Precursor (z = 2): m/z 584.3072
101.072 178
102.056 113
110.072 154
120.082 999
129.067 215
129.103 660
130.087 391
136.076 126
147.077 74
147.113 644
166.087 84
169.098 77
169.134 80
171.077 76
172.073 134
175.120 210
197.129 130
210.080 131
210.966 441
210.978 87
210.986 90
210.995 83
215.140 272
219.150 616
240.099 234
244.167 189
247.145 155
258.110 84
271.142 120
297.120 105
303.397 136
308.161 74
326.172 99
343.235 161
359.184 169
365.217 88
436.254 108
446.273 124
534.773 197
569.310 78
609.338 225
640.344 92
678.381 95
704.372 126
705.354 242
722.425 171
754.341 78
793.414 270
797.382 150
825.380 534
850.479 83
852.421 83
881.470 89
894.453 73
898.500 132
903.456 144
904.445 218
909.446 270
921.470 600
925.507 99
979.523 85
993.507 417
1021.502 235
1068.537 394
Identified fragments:
| m/z | ion |
|---|---|
| 101.07 | imm Q |
| 102.06 | imm E |
| 136.08 | imm Y |
| 171.08 | b2-H2O |
| 175.12 | y1 |
| 446.27 | y4 |
| 609.34 | y5 |
| 722.43 | y6 |
| 850.48 | y7 |
| 979.52 | y8 |
| 993.51 | b9 |
Likeliest peptide: STEQLYALSR - 0.90
Elemental formula: C50H82N14O18
Theoretical neutral mass: 1166.5932 Da
Precursor mass error: +5.7 ppm
Matched intensity: 14%
Bond coverage: 6 of 9
Order not fixed by the main ion series: S1-T2, A7-S9

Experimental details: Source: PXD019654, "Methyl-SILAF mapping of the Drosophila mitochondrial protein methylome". This one is from Drosophila melanogaster. Larvae grown on holidic food with light or isotope-labelled serine; total larval proteins reduced, alkylated, trypsin-digested, desalted on C18; LC-MS/MS on Q Exactive HF. The digest was prepared with trypsin. Peptides were fragmented with HCD.